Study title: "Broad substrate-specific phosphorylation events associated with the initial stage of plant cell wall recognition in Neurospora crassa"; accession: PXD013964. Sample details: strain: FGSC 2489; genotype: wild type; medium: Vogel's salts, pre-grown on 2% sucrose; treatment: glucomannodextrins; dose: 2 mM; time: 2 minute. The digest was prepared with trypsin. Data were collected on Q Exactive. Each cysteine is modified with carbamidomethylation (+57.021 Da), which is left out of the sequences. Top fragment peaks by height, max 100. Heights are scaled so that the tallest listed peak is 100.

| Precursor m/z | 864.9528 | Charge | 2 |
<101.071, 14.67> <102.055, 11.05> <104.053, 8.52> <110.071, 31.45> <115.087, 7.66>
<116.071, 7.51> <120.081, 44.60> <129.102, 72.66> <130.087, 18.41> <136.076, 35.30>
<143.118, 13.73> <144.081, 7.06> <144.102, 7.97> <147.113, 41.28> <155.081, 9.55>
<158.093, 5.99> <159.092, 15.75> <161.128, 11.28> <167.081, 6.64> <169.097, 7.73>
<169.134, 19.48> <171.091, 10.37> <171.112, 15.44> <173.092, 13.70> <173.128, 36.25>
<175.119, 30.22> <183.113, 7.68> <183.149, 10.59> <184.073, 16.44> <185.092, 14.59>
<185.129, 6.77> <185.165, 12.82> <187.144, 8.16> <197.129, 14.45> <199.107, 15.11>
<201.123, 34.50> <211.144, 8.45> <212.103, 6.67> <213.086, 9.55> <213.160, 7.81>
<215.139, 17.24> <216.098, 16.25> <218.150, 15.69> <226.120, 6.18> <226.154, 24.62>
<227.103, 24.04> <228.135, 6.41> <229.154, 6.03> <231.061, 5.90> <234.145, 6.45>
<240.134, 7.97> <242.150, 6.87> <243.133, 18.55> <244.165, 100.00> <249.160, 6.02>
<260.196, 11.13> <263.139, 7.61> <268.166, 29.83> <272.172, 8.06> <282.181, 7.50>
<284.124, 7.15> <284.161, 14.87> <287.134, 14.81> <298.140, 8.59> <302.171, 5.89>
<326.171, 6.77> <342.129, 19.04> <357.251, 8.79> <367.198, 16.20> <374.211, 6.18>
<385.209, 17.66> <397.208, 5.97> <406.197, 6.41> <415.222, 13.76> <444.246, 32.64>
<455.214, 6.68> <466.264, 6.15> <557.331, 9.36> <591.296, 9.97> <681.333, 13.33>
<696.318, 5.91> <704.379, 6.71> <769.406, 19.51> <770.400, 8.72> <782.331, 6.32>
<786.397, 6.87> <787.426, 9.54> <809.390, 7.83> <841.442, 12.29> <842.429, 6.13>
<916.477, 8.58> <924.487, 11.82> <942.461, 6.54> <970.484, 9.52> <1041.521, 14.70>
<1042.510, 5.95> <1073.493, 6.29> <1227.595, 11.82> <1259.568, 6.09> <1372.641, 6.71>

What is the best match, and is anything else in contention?
ATLEYVQHMEGLLPK
Assignment confidence: 0.99

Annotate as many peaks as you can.
101.071: imm(Q), 102.055: imm(E), 104.053: imm(M), 110.071: imm(H), 129.102: y1-H2O, 130.087: y1-NH3, 136.076: imm(Y), 147.113: y1, 155.081: b2-H2O, 173.092: b2, 226.154: y2-H2O, 244.165: y2, 268.166: b3-H2O, 357.251: y3, 397.208: b4-H2O, 406.197: int. LEY, 415.222: b4, 770.400: y7-NH3, 787.426: y7, 924.487: y8, 942.461: b8, 1073.493: b9, 1259.568: b11, 1372.641: b12

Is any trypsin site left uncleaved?
There are none.

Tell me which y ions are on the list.
y1, y2, y3, y7 and y8.

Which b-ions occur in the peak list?
b2, b4, b8, b9, b11 and b12.